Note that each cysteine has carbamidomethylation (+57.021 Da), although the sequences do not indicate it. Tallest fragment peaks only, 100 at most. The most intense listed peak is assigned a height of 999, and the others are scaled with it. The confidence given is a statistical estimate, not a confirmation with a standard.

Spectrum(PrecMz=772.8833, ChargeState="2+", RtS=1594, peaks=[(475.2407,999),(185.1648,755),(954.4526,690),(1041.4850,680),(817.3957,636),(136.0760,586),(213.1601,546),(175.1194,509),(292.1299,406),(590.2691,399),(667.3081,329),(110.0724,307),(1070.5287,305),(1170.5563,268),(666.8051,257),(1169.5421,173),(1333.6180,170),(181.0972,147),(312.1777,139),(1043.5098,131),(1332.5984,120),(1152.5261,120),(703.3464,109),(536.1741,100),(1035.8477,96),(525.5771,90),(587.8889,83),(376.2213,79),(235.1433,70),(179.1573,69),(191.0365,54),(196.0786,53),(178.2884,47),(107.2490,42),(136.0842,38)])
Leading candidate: LVYQSHNIDYHR
How sure: 99%
PTMs: none
Calculated mass: 1543.7532 Da
Intensity explained: 85%
Taxon: Helicobacter pylori
Residues whose order the peaks leave open: L1-V2
Fragment assignments:
- 110.0724: imm(H)
- 136.0760: imm(Y)
- 175.1194: y(1)
- 185.1648: a(2)
- 213.1601: b(2)
- 292.1299: int(YQ)
- 312.1777: y(2)
- 376.2213: b(3)
- 475.2407: y(3)
- 590.2691: y(4)
- 666.8051: y(10)^2+
- 667.3081: y(10)^2+ iso1
- 703.3464: y(5)
- 817.3957: y(6)
- 954.4526: y(7)
- 1041.4850: y(8)
- 1070.5287: b(9)
- 1152.5261: y(9)-17
- 1169.5421: y(9)
- 1332.5984: y(10)

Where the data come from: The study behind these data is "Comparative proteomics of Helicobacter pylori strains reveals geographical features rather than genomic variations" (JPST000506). Sample conditions: organism: Helicobacter pylori. enzyme=trypsin.